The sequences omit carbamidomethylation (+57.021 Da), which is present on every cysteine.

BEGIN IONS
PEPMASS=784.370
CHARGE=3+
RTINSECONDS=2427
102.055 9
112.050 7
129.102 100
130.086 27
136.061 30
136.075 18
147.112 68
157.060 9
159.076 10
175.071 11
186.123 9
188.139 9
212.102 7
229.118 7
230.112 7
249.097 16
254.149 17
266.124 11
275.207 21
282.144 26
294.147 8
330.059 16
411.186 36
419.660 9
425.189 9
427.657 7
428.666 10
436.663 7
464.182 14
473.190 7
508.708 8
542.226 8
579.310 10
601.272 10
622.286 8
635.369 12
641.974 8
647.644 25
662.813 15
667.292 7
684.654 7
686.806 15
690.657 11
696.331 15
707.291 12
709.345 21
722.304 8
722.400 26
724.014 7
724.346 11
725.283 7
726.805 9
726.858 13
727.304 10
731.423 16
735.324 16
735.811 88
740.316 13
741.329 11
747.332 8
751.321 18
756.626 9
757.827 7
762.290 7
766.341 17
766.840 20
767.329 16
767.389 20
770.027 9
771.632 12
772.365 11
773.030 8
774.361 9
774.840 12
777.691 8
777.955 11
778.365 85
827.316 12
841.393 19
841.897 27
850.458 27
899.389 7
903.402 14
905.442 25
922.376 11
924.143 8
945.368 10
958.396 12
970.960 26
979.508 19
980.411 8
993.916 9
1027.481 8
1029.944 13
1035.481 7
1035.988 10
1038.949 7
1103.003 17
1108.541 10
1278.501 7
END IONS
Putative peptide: (pyro)-QAVEMKNDKSEEEQSSSSVKK
Confidence: 0.99
Other possibilities: none close
PTMs: cyclisation to pyroglutamate on the N-terminus
Share of listed intensity explained: 49%
Protein match: Heterogeneous nuclear ribonucleoproteins C1/C2 (HNRNPC, P07910)
Precursor neutral mass: 2350.088 Da
Peak assignments: imm. E at 102.06, y1-H2O at 129.10, y1-NH3 at 130.09, y1 at 147.11, a3 at 254.15, y2 at 275.21, b3 at 282.14, b4 at 411.19, b5 at 542.23, b11++ at 622.29, y6 at 635.37, y12++ at 662.81, b12++ at 686.81, y18+++ at 690.66, y7 at 722.40, y13++ at 726.86, b13++ at 751.32, b7-NH3 at 767.33, precursor-H2O+++ at 778.37, y15++ at 841.39, y15++ isotope at 841.90, y8 at 850.46, b8 at 899.39, y16++ at 905.44, y17++ at 970.96, y9 at 979.51, b18-H2O++ at 980.41, b9 at 1027.48, b19-H2O++ at 1029.94, y18++ at 1035.48, y18++ isotope at 1035.99, b19++ at 1038.95, b20++ at 1103.00, y10 at 1108.54

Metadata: In terms of species, the sample is from Homo sapiens. Experimental condition: strain: K562; material: nuclei; treatment: UV crosslinking; dose: 0.4 J/cm2 UVC; extract: serial poly(A) RNA interactome capture; method: nanoLC-MS/MS Q Exactive Plus, data-dependent; fraction: strong anion exchange pH 11. Proteins were digested with trypsin. Fragmentation type: HCD.